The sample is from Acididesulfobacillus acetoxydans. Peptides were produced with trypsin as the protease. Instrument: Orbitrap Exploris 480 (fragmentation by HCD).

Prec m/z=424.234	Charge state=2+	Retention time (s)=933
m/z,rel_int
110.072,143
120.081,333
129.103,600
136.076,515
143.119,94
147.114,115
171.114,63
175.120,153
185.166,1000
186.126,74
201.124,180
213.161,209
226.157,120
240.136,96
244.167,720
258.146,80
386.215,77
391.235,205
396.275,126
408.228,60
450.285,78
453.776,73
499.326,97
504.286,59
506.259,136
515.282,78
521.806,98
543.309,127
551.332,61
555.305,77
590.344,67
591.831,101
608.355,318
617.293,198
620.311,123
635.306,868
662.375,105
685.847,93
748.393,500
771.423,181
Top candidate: VIEDFPK
Confidence: secure
PTMs: none
Explained intensity: 60%
Cleavages seen: 6 of 6
Source protein: Adenine phosphoribosyltransferase (apt, A0A8S0XBW3)
Protein positions: 9-15
Species: Acididesulfobacillus acetoxydans
Precursor neutral mass: 846.453 Da
Residues whose order the peaks leave open: none
Peak assignments: 185.17 -> a2; 635.31 -> y5; 244.17 -> y2; 129.10 -> y1-H2O; 748.39 -> y6; 120.08 -> Imm-F; 213.16 -> b2; 391.24 -> y3; 617.29 -> y5-H2O; 506.26 -> y4; 226.16 -> y2-H2O; 147.11 -> y1
Likely co-fragmented peptide: KLSGLYGTFKR [z=3] - 175.12 -> y1; 450.29 -> y3; 499.33 -> b5; 551.33 -> y4; 608.36 -> y5; 771.42 -> y6